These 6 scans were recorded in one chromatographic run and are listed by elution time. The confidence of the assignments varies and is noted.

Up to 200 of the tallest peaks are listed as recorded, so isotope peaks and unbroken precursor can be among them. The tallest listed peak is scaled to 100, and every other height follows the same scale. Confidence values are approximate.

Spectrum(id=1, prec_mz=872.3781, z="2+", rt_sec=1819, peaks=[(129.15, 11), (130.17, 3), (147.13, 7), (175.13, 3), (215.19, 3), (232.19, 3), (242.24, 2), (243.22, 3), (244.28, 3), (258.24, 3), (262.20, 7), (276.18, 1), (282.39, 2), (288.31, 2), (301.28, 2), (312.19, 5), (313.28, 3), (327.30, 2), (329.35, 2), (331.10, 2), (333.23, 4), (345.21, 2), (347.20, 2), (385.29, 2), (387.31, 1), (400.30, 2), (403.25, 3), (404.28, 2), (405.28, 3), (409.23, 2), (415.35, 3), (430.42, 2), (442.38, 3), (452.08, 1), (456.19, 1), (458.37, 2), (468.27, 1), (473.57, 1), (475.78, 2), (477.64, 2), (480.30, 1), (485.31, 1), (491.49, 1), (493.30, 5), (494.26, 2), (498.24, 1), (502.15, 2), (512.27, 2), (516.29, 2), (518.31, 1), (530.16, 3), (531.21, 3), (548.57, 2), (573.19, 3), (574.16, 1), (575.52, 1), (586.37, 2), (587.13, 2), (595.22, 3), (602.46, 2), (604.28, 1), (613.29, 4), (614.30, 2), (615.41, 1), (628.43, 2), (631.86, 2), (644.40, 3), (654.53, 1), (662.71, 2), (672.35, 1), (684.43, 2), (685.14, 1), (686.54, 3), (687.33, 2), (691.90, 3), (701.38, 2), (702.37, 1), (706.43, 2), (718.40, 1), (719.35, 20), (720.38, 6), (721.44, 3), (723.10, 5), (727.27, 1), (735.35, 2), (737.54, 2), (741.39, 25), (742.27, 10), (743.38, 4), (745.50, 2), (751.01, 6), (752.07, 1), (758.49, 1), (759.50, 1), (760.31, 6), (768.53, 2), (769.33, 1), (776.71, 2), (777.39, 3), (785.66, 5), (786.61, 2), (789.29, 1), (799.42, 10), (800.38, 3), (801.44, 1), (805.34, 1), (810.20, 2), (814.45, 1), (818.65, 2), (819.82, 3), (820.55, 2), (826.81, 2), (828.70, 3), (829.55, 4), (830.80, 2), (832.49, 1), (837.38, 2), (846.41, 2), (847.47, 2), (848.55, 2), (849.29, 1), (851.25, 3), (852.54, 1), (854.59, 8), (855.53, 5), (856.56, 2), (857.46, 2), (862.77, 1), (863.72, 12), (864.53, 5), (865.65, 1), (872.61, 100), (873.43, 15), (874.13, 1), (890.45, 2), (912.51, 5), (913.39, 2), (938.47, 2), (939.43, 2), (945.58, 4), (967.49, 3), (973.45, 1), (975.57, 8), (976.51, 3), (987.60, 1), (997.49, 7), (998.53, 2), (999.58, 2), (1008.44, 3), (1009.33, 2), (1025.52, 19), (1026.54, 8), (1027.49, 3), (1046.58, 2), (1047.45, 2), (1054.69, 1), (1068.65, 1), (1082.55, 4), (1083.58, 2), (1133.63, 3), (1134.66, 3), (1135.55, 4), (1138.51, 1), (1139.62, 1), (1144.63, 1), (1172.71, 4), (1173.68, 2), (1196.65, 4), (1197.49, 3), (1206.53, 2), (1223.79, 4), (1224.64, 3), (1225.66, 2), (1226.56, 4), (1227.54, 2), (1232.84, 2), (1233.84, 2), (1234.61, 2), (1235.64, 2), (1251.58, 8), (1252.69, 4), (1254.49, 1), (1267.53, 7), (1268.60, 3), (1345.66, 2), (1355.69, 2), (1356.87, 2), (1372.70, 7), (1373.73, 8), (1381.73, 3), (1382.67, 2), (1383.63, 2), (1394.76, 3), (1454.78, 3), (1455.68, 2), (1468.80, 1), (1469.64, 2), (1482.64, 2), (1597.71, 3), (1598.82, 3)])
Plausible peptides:
#1 SSTSNANDIIPEC[Carbamidomethyl]ADK plus a sodium ion in place of a proton (+21.982 Da), site not determined | high, 90%
Protein match: Ras GTPase-activating-like protein IQGAP2 (IQGAP2, Q13576); Position in protein: 563-578; Organism: Homo sapiens; Observed mass: 1742.742 Da
What each peak is: 129.15 -> y1-H2O, 175.13 -> b2, 258.24 -> b3-H2O, 262.20 -> y2, 276.18 -> b3, 333.23 -> y3, 345.21 -> b4-H2O, 493.30 -> y4, 494.26 -> y4 M+1, 531.21 -> b6-NH3, 604.28 -> y5-H2O, 644.40 -> b7-H2O, 701.38 -> y6-H2O, 719.35 -> y6, 720.38 -> y6 M+1, 799.42 -> b8, 800.38 -> b8 M+1, 814.45 -> y7-H2O, 832.49 -> y7, 863.72 -> precursor-H2O 2+, 912.51 -> b9, 913.39 -> b9 M+1, 945.58 -> y8, 997.49 -> a10, 1008.44 -> b10-NH3, 1009.33 -> b10-NH3 M+1, 1025.52 -> b10, 1026.54 -> b10 M+1, 1082.55 -> y9, 1083.58 -> y9 M+1, 1196.65 -> y10, 1197.49 -> y10 M+1, 1234.61 -> b12-NH3, 1235.64 -> b12-NH3 M+1, 1251.58 -> b12, 1252.69 -> b12 M+1, 1267.53 -> y11, 1268.60 -> y11 M+1, 1381.73 -> y12, 1382.67 -> y12 M+1, 1482.64 -> b14, 1597.71 -> b15, 1598.82 -> b15 M+1

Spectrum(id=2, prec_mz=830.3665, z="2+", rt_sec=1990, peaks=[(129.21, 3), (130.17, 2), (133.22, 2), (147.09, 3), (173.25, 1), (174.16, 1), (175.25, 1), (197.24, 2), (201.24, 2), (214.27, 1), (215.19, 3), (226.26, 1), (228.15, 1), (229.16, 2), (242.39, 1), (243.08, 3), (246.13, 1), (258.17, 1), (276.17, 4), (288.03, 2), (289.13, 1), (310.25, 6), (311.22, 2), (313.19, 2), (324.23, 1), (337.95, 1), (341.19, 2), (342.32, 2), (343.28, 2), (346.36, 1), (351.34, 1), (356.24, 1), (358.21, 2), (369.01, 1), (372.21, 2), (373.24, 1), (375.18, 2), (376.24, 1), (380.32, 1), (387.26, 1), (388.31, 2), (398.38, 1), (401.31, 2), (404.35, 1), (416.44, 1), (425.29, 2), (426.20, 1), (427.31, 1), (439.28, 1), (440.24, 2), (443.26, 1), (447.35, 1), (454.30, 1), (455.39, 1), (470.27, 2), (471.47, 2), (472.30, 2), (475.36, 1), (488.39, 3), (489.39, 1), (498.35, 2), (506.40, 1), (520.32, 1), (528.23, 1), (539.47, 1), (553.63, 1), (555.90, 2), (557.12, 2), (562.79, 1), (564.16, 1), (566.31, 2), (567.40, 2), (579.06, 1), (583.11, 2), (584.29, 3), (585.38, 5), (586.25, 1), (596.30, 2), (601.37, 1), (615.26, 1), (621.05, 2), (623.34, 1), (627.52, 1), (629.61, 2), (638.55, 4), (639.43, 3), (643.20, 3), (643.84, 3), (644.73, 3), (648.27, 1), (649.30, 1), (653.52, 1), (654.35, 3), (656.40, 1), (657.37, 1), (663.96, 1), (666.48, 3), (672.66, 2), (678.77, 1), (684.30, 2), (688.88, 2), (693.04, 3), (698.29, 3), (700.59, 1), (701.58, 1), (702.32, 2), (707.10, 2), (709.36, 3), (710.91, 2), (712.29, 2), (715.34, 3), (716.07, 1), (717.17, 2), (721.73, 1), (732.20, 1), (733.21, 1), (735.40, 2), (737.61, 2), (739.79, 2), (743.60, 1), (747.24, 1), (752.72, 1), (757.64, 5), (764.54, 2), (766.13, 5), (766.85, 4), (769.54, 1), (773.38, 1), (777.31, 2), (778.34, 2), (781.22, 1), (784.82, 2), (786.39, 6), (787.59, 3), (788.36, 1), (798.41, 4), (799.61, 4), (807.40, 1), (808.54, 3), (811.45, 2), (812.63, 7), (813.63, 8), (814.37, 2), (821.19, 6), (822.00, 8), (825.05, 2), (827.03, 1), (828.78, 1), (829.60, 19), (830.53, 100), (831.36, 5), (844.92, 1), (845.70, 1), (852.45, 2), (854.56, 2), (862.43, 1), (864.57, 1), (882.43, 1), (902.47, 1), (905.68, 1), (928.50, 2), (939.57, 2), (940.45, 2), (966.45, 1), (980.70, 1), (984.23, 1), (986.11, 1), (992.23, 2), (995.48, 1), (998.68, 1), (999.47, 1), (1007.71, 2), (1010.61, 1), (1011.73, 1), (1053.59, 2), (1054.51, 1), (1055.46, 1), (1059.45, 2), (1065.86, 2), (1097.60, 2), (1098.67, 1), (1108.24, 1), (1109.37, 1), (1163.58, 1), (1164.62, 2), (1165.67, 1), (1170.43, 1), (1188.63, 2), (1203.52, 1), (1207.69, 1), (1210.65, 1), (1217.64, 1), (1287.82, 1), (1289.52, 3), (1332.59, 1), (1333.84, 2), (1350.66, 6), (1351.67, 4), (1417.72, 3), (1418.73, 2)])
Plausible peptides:
#1 ELGATEC[Carbamidomethyl]INPQDYK with a sodium ion in place of a proton (+21.982 Da); the site is not settled | high, 90%
Observed mass: 1658.718 Da
What each peak is: 129.21 -> y1-H2O, 147.09 -> y1, 215.19 -> a2, 243.08 -> b2, 310.25 -> y2, 343.28 -> a4, 425.29 -> y3, 454.30 -> b5-H2O, 472.30 -> b5, 623.34 -> b6, 709.36 -> y12 2+, 764.54 -> y6, 766.13 -> y13 2+, 821.19 -> precursor-H2O 2+, 1010.61 -> b9, 1011.73 -> b9 M+1, 1188.63 -> y9, 1217.64 -> b11-H2O, 1289.52 -> y10, 1332.59 -> b12-H2O, 1350.66 -> b12, 1351.67 -> b12 M+1, 1417.72 -> y12, 1418.73 -> y12 M+1

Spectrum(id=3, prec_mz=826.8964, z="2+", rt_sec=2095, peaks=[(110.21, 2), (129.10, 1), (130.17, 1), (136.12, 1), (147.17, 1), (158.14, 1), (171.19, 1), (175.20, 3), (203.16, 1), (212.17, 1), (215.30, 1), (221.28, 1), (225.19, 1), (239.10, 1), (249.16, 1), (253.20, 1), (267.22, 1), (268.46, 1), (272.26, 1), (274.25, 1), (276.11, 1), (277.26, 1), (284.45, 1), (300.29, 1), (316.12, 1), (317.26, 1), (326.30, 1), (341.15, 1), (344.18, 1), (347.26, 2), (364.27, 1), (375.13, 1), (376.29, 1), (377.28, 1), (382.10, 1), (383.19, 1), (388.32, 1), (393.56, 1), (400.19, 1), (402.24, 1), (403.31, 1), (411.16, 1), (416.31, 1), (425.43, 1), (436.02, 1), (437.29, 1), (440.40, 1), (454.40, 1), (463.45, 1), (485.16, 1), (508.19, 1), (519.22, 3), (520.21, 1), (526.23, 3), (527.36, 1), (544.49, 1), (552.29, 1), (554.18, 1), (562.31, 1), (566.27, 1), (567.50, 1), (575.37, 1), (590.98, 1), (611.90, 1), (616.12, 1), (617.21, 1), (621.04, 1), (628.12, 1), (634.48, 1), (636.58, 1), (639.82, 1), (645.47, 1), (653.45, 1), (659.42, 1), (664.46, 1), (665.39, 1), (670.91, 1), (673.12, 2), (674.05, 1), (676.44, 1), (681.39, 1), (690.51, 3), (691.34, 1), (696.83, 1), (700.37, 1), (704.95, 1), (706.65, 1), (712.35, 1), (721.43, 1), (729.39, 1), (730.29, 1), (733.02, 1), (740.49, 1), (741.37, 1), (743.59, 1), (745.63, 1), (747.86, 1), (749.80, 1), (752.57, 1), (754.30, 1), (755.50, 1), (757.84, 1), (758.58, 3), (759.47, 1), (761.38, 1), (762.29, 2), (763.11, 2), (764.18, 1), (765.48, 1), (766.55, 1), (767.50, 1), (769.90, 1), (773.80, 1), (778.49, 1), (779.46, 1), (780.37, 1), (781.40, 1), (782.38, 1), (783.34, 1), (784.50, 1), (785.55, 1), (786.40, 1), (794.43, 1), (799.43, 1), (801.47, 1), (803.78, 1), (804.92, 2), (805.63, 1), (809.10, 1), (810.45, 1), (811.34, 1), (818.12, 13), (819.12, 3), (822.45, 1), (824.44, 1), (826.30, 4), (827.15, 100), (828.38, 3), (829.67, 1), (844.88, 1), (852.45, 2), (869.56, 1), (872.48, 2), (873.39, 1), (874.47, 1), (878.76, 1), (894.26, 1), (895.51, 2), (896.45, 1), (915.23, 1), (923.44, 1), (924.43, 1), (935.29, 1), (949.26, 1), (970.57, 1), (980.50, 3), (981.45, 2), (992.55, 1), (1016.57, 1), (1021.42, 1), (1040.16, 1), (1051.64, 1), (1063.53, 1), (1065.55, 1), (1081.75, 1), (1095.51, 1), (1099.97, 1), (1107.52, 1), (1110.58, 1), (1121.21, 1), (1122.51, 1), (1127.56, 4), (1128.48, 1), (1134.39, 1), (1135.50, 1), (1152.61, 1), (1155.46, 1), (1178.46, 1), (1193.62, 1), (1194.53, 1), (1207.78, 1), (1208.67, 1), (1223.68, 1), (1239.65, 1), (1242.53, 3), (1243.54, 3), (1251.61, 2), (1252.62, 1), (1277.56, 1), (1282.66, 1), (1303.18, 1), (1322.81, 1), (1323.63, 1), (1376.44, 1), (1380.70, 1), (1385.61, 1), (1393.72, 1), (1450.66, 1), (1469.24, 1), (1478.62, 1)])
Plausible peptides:
#1 ELTVSNNDINEAGVR and a sodium ion in place of a proton (+21.982 Da), position not fixed by the fragments | high, 90%
Protein match: Ribonuclease inhibitor (RNH1, P13489); Position in protein: 174-188; Organism: Homo sapiens; Observed mass: 1651.778 Da
What each peak is: 158.14 -> y1-NH3, 175.20 -> y1, 215.30 -> a2, 225.19 -> b2-H2O, 274.25 -> y2, 326.30 -> b3-H2O, 344.18 -> b3, 402.24 -> y4, 645.47 -> y6, 758.58 -> y7, 759.47 -> y7 M+1, 818.12 -> precursor-H2O 2+, 992.55 -> y9-NH3, 1122.51 -> b10, 1193.62 -> y11-NH3, 1194.53 -> y11-NH3 M+1, 1251.61 -> b11, 1252.62 -> b11 M+1, 1393.72 -> y13-NH3, 1478.62 -> b14

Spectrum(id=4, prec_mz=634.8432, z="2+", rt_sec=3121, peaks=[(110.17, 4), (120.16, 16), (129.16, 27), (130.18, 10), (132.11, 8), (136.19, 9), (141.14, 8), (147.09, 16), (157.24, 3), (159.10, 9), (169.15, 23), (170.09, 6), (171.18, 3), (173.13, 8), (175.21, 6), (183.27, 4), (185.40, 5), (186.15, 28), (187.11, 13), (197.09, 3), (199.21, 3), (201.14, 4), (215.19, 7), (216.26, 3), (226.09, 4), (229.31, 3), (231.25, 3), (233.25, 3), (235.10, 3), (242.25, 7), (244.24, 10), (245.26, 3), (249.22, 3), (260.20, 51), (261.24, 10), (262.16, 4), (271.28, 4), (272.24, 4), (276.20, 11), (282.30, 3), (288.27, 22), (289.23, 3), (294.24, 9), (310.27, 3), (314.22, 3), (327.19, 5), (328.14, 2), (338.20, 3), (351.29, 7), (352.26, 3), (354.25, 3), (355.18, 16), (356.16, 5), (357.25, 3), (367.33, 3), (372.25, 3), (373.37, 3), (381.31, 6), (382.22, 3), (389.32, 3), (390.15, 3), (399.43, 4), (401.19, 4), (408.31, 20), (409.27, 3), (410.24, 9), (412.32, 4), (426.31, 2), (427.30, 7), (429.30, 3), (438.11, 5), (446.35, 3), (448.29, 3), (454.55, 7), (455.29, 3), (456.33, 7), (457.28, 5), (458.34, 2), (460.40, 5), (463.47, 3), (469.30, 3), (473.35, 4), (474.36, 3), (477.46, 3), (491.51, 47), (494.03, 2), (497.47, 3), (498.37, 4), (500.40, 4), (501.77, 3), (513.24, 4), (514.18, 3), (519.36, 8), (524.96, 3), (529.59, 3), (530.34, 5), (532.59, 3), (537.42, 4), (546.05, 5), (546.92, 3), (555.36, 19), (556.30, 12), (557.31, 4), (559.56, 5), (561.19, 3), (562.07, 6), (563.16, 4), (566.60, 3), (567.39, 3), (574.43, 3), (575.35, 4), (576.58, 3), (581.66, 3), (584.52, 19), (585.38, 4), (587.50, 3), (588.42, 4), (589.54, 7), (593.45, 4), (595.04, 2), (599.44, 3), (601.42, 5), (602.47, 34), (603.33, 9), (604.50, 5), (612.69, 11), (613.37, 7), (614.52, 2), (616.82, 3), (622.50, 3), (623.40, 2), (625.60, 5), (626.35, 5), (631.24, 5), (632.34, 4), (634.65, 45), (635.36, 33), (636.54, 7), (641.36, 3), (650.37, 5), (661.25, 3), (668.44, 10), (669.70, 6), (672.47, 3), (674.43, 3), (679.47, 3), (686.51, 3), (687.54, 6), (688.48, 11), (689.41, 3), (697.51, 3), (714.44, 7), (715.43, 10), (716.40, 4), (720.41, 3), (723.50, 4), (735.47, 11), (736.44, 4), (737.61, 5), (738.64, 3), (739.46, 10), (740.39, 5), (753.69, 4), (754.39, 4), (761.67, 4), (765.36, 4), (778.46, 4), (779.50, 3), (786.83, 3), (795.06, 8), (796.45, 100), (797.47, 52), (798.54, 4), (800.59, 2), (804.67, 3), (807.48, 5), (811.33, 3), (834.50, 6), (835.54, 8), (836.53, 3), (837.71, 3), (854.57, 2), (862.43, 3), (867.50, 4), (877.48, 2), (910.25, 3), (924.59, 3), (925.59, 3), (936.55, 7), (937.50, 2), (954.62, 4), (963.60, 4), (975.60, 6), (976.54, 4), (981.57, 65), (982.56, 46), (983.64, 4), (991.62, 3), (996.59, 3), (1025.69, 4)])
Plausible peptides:
#1 TWK[Carbamidomethyl]GAIFGGFK | high, 90%
Calculated mass: 1267.6713 Da; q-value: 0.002; Protein match: Alcohol dehydrogenase 1C (ADH1C, P00326); Position in protein: 314-324; Organism: Homo sapiens; Observed mass: 1267.672 Da
What each peak is: 120.16 -> Imm-F, 129.16 -> y1-H2O, 147.09 -> y1, 159.10 -> Imm-W, 260.20 -> a2, 276.20 -> y2-H2O, 288.27 -> b2, 294.24 -> y2, 351.29 -> y3, 408.31 -> y4, 409.27 -> y4 M+1, 455.29 -> b3-H2O, 473.35 -> b3, 491.51 -> y9 2+, 513.24 -> b4-NH3, 530.34 -> b4, 555.36 -> y5, 584.52 -> y10 2+, 601.42 -> b5, 668.44 -> y6, 714.44 -> b6, 739.46 -> y7, 740.39 -> y7 M+1, 796.45 -> y8, 797.47 -> y8 M+1, 975.60 -> b9, 976.54 -> b9 M+1, 981.57 -> y9, 982.56 -> y9 M+1

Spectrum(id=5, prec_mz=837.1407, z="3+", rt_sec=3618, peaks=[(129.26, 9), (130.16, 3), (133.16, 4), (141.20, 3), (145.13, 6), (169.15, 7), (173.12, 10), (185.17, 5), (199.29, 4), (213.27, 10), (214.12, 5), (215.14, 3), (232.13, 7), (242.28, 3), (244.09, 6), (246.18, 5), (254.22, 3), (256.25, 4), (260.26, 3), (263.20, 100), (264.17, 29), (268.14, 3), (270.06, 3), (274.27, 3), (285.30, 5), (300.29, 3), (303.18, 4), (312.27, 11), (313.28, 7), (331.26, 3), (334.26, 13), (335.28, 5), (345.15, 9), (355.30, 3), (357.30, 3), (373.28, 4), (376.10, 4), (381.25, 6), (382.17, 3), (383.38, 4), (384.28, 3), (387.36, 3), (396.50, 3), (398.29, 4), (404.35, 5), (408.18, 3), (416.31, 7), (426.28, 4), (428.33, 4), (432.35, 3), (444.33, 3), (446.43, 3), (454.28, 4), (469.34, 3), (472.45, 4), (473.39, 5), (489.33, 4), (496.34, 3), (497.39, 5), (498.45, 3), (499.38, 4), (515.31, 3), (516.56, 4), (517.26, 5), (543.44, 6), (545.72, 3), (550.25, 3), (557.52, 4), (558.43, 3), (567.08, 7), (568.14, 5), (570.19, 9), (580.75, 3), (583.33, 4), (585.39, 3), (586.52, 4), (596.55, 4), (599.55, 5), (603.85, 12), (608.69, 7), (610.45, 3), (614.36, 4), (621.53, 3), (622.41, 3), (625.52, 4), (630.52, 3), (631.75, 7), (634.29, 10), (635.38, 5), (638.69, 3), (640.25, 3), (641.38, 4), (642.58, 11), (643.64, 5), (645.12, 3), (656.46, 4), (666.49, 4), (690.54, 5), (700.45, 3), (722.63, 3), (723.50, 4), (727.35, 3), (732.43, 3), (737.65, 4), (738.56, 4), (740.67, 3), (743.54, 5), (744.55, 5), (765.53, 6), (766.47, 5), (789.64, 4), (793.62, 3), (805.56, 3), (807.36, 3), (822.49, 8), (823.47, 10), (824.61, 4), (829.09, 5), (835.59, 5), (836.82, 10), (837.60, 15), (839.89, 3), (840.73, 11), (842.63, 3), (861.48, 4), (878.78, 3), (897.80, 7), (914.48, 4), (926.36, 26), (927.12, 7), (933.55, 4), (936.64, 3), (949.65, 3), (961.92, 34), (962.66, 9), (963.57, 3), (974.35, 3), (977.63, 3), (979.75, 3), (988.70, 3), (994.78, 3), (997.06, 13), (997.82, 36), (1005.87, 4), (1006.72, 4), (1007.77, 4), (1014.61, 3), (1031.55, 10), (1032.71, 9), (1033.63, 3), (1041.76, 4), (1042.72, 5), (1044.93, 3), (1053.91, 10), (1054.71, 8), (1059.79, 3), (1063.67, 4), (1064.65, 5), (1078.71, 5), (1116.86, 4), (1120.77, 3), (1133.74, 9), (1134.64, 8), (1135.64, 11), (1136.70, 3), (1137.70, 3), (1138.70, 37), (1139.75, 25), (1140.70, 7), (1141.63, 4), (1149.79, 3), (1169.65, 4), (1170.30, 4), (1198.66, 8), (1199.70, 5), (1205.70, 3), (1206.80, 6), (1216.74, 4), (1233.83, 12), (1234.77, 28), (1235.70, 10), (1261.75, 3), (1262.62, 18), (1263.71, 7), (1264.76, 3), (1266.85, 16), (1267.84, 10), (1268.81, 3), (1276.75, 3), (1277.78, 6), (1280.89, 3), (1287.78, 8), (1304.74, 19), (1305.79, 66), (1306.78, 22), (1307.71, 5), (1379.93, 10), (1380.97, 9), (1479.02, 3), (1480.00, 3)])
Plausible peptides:
#1 TAAC[Carbamidomethyl]LAAGN[Deamidated]TVVIKPAQVTPLTALK | moderate, 80%
#2 TAAC[Carbamidomethyl]LAAGNTVVIKPAQ[Deamidated]VTPLTALK | very low, 10%
The site of the modification is ambiguous.
Protein match: Cytosolic 10-formyltetrahydrofolate dehydrogenase (ALDH1L1, O75891); Position in protein: 584-608; Organism: Homo sapiens; Observed mass: 2508.400 Da
What each peak is (top candidate): 129.26 -> y1-H2O, 173.12 -> b2, 244.09 -> b3, 260.26 -> y2, 331.26 -> y3, 432.35 -> y4, 517.26 -> b5, 570.19 -> y11 2+ or b6-H2O, 634.29 -> y12 2+, 642.58 -> y6, 643.64 -> y6 M+1, 743.54 -> y7, 842.63 -> y8, 926.36 -> y18 2+, 961.92 -> y19 2+, 997.06 -> y20 2+, 1031.55 -> b11, 1041.76 -> y10, 1053.91 -> y21 2+, 1133.74 -> y22 2+, 1138.70 -> y11, 1139.75 -> y11 M+1, 1266.85 -> y12, 1267.84 -> y12 M+1, 1379.93 -> y13, 1380.97 -> y13 M+1, 1479.02 -> y14, 1480.00 -> y14 M+1

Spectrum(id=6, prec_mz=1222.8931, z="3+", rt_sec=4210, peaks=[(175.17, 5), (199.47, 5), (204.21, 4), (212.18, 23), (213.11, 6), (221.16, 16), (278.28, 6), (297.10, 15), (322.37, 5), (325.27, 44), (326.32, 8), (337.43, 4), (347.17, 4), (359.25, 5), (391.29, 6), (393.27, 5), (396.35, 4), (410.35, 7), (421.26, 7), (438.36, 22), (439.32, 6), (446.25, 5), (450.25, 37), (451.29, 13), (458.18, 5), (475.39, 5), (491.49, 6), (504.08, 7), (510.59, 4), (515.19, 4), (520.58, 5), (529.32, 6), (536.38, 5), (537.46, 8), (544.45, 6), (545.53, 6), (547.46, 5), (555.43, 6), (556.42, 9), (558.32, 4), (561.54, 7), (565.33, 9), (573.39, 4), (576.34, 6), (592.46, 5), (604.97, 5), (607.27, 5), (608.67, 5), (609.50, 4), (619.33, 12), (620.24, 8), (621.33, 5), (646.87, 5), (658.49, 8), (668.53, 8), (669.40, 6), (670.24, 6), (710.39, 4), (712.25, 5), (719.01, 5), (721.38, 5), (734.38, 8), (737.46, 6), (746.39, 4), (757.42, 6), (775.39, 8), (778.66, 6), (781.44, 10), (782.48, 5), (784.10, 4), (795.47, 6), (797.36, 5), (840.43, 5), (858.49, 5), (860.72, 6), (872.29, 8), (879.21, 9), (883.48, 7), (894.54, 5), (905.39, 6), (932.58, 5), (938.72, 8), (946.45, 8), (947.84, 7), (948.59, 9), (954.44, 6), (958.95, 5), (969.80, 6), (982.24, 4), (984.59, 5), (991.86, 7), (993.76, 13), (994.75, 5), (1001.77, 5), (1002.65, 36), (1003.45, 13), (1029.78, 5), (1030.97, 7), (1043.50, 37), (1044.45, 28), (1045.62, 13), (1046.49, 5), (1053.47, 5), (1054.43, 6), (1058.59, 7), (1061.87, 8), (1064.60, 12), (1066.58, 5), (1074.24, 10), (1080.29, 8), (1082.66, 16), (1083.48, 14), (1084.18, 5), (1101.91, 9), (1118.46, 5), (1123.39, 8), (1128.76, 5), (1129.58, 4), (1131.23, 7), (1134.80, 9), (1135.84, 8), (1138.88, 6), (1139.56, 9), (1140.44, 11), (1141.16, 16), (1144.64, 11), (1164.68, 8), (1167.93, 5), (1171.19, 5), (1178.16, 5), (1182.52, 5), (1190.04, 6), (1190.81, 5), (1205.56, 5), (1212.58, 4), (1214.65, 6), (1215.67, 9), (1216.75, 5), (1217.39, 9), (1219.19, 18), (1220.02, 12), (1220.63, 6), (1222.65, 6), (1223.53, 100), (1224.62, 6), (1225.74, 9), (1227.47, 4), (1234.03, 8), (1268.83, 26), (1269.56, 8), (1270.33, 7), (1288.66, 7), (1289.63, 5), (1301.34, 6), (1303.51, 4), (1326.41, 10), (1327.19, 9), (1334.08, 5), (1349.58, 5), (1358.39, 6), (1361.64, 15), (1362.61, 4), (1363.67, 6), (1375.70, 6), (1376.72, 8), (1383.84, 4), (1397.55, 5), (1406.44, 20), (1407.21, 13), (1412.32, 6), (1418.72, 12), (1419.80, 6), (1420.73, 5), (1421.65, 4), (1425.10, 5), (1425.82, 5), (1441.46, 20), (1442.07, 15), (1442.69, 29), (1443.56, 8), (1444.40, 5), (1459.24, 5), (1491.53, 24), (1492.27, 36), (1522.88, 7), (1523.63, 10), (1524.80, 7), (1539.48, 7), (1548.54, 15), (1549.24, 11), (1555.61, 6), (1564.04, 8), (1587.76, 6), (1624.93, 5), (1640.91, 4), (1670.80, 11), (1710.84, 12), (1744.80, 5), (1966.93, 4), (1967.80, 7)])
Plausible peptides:
#1 TFPNLLVAC[Carbamidomethyl]DVC[Carbamidomethyl]LC[Carbamidomethyl]PYTSHGHC[Carbamidomethyl]GLLSEN[Deamidated]GAFR | very high, 98%
Calculated mass: 3665.6524 Da; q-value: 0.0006; Protein match: Delta-aminolevulinic acid dehydratase (ALAD, P13716); Position in protein: 111-142; Organism: Homo sapiens; Observed mass: 3665.657 Da
What each peak is: 175.17 -> y1, 221.16 -> a2, 322.37 -> y2, 393.27 -> y3, 450.25 -> y4, 451.29 -> y4 M+1, 565.33 -> y5, 573.39 -> b5, 781.44 -> y7, 782.48 -> y7 M+1, 894.54 -> y8, 1002.65 -> y18 2+, 1064.60 -> y10, 1082.66 -> y19 2+, 1219.19 -> y21 2+, 1268.83 -> y22 2+, 1326.41 -> y23 2+, 1361.64 -> y12, 1362.61 -> y12 M+1, 1406.44 -> y24 2+, 1418.72 -> y13, 1419.80 -> y13 M+1, 1441.46 -> y25 2+, 1491.53 -> y26 2+, 1555.61 -> y14

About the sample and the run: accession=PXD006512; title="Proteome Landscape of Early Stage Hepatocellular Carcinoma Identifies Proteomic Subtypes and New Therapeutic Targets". The sample was obtained from Homo sapiens. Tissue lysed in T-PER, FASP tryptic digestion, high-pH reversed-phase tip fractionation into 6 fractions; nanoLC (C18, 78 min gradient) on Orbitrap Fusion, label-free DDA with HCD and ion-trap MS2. The protease here was trypsin. Acquired on Orbitrap Fusion with HCD. Fragment m/z values are accurate only to about 0.5.